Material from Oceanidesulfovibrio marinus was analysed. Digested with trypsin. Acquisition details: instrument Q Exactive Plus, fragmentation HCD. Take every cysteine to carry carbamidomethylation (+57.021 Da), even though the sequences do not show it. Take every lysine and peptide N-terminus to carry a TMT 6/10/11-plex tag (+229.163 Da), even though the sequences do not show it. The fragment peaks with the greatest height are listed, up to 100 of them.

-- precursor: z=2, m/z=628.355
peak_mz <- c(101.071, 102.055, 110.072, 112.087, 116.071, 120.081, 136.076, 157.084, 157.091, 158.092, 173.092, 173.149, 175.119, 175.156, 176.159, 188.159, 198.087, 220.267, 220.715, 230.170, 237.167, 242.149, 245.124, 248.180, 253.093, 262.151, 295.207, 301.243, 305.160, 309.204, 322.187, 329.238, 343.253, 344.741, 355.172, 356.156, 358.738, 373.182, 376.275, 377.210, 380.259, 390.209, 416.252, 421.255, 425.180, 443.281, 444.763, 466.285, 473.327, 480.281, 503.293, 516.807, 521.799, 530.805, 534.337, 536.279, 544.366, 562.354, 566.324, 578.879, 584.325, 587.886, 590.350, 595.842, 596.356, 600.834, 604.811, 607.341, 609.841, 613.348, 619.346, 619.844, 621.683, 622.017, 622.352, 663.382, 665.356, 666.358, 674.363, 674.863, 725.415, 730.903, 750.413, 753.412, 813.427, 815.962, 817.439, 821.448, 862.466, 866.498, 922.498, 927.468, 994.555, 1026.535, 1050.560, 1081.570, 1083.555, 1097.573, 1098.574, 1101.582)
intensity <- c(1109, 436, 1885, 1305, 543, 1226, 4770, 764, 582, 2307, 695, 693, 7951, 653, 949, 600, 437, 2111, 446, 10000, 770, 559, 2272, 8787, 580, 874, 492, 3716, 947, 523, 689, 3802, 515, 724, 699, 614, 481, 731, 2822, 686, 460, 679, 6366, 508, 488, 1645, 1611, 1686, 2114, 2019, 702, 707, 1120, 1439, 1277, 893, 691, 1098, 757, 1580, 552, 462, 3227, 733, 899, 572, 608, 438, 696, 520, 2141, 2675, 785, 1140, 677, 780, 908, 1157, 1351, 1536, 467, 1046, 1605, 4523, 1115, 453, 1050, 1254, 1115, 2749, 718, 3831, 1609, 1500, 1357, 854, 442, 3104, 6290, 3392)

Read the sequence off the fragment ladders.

The precursor at m/z 628.355 with charge 2+ has a neutral mass of 1254.695 Da.

y-ion ladder, read starting at the C-terminus, from H2O plus a proton (19.018):
y1 175.119: +156.101 = R
y2 262.151: +87.032 = S
y3 390.209: +128.058 = Q
y4 503.293: +113.084 = L/I
y5 666.358: +163.065 = Y
y6 813.427: +147.069 = F
y7 927.468: +114.041 = N
From the last y ion up to MH+: 328.23 = V with the terminal +229.16

b series, reading in from the N-terminus, initial value a proton (1.007):
b1 329.238: +328.231 = V with the terminal +229.16
b2 443.281: +114.043 = N
b3 590.350: +147.069 = F
b4 753.412: +163.062 = Y
b5 866.498: +113.086 = L/I
b6 994.555: +128.057 = Q
Difference between MH+ less water and the last b ion: 243.14 = possibly R + S

Answer: the peptide is VNFYLQSR, with calculated mass 1254.692 Da. The mass differences alone cannot distinguish L from I.

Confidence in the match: 99%
Fragment assignments: 230.170 intact tag; 175.119 y1; 136.076 immonium Y; 753.412 b4; 927.468 y7; 329.238 b1; 301.243 a1; 590.350 b3; 866.498 b5; 619.844 prec-NH3^2+; 158.092 y1-NH3; 245.124 y2-NH3; 619.346 prec-H2O^2+; 443.281 b2; 994.555 b6; 112.087 immonium R-NH3; 120.081 immonium F; 666.358 y5; 813.427 y6; 101.071 immonium Q; 562.354 a3; 262.151 y2; 373.182 y3-NH3; 503.293 y4; 390.209 y3; 425.180 int. NFY; 725.415 a4